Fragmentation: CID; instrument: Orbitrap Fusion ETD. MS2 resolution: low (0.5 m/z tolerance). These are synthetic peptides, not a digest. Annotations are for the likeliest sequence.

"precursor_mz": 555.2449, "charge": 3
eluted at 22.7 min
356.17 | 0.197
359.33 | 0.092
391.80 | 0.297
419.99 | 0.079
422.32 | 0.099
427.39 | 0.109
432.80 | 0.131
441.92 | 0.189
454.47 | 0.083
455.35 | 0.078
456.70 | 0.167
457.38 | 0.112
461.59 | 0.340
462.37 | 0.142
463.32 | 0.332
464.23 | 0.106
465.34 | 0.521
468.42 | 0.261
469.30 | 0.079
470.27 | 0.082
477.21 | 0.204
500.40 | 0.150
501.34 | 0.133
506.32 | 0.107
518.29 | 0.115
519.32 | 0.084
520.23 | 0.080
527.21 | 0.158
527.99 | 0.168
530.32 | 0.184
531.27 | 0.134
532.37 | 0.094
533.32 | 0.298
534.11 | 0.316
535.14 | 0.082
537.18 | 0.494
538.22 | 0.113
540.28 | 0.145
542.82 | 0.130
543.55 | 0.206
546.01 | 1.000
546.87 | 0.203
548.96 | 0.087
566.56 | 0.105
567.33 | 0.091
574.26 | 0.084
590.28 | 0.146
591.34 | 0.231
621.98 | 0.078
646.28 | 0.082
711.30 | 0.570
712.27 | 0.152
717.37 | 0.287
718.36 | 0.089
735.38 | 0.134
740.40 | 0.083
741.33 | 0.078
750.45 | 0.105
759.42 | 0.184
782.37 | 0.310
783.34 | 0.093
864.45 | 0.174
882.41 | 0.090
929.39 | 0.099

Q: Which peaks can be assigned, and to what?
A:
391.80  y(6)++
422.32  y(3)
441.92  b(7)++
465.34  y(7)++
477.21  b(8)++
621.98  b(10)++
646.28  b(5)-H2O
711.30  y(5)
712.27  y(5) 13C
735.38  b(6)
782.37  y(6)
783.34  y(6) 13C
882.41  b(7)
929.39  y(7)

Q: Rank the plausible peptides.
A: EKQDYAFAC(cam)EQM(ox)K
Conf.: high

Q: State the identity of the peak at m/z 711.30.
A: Ion y(5) is the peak at m/z 711.30: the last 5 residues (CEQMK), charge 1+.